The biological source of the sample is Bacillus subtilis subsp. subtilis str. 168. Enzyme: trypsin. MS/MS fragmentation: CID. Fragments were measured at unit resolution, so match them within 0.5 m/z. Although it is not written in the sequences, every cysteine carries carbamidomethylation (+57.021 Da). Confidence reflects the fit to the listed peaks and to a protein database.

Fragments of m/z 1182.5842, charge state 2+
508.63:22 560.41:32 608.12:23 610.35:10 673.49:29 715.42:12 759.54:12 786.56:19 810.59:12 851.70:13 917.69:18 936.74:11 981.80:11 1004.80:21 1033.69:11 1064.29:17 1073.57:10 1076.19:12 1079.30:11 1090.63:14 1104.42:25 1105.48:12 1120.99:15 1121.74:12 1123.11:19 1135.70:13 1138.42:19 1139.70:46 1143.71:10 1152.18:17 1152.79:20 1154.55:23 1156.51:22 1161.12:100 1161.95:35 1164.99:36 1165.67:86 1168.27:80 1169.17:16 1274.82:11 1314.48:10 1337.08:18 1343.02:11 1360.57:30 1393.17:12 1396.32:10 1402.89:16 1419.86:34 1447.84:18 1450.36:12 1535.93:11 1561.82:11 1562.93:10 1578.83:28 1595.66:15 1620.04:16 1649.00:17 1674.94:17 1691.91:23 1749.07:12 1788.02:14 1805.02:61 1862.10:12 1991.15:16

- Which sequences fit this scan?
  #1 (carb)-ISQLMEAEQRMSMLIGELNK [highly likely]

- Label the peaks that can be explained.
  y5 (560.41), y6 (673.49), y7 (786.56), y14++ (810.59), y8 (917.69), y9 (1004.80), b9 (1073.57), y10 (1135.70), y12 (1419.86), b12 (1447.84), b13-NH3 (1561.82), b13-NH3 M+1 (1562.93), b13 (1578.83), y14 (1620.04), b14-NH3 (1674.94), b14 (1691.91), y15 (1749.07), b15-NH3 (1788.02), b15 (1805.02), b17 (1991.15)